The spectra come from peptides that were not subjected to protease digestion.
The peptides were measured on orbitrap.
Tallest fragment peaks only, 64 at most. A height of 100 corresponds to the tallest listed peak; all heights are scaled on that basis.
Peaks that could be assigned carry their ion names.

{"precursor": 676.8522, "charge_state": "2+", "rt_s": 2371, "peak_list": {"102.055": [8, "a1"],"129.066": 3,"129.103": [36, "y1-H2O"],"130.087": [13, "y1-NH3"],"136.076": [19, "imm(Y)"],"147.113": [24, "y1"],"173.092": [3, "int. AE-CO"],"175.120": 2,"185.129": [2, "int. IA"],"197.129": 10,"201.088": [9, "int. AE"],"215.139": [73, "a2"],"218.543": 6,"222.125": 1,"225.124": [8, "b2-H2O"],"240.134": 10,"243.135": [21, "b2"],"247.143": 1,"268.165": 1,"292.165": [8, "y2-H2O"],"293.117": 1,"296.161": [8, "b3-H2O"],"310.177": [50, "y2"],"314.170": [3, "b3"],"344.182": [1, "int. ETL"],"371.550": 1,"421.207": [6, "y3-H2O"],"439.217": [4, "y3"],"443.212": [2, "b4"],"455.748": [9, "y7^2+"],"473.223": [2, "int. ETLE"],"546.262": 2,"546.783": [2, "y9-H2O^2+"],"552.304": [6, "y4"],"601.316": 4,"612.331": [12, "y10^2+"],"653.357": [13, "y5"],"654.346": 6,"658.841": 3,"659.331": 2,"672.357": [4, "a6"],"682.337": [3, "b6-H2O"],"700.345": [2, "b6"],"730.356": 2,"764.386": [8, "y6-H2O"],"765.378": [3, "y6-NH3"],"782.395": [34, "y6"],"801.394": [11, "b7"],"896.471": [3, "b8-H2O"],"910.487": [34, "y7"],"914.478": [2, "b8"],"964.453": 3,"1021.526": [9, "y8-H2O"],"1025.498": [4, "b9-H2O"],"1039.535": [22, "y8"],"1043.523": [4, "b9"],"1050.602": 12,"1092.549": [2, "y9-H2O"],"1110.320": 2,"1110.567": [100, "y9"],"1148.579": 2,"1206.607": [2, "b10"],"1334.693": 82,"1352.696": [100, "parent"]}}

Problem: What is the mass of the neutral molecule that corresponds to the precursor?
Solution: Using (m/z − 1.00728) × 2, the mass is 1351.690 Da.

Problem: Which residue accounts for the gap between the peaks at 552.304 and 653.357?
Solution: Measured gap 101.053 versus residue mass 101.048: a match to threonine (T).

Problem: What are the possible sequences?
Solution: EIAEKETLEYK (prob. 99%)

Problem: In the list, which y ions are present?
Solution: y1, y2, y3, y4, y5, y6, y7, y8, y9 and y10.

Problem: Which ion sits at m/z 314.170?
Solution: The identity of the m/z 314.170 peak is b3: the first 3 residues (EIA), charge 1+.

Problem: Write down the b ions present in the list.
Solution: b2, b3, b4, b6, b7, b8, b9 and b10.

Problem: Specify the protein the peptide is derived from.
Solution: Dynein axonemal heavy chain 14 (DNAH14, Q0VDD8), residues 224 to 234.